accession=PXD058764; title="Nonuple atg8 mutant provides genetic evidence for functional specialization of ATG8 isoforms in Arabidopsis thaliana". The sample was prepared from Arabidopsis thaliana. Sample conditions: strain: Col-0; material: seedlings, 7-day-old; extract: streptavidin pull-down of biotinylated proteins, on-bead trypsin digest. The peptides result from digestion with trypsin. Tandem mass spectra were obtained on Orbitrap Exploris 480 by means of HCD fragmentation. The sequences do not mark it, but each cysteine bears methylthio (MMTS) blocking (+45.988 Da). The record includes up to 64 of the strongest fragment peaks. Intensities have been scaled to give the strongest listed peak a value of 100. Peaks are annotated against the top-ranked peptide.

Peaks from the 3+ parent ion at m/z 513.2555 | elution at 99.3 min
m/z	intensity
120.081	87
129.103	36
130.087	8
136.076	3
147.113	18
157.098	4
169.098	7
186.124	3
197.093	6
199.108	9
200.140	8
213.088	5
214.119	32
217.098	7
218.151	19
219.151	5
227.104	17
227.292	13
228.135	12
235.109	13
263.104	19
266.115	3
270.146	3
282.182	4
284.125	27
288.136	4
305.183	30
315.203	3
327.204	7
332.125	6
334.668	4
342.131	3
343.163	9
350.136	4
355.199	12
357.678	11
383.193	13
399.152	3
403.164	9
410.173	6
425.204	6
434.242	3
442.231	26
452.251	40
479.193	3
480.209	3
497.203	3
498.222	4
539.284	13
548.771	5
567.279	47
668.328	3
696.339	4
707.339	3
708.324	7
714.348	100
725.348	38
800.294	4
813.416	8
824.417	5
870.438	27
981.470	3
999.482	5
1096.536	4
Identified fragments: y1 = 147.113; y2 = 218.151; y3 = 305.183; y4 = 452.251; y5 = 567.279; y6 = 714.348; y6++ = 357.678; y7 = 813.416; y8 = 870.438; y9 = 999.482; y10 = 1096.536; y10++ = 548.771; b2 = 214.119; b3 = 327.204; b4 = 442.231; b5 = 539.284; b6 = 668.328; b7 = 725.348; b8 = 824.417; y1-H2O = 129.103; y1-NH3 = 130.087; y2-H2O = 200.140; y4-H2O = 434.242; y6-H2O = 696.339; y9-H2O = 981.470; b2-NH3 = 197.093; b4-NH3 = 425.204; b7-H2O = 707.339; b7-NH3 = 708.324; a2 = 186.124; internal-GV = 157.098; internal-PE-CO = 199.108; internal-DP = 213.088; internal-FS-H2O = 217.098; internal-PE = 227.104; internal-NL = 228.135; internal-FS = 235.109; internal-FD = 263.104; internal-PEG-H2O = 266.115; internal-PEG = 284.125; internal-DFS-H2O = 332.125; internal-DPE = 342.131; internal-NLD = 343.163; internal-DFS = 350.136; internal-PEGV = 383.193; internal-DPEG = 399.152; internal-FDF = 410.173; internal-FDFS = 497.203; imm. F = 120.081
Call: VNLDPEGVFDFSAK 0.99
Modified residues: none
Elemental formula: C70H104N16O23
Calculated mass: 1536.7460 Da
Error: -0.9 ppm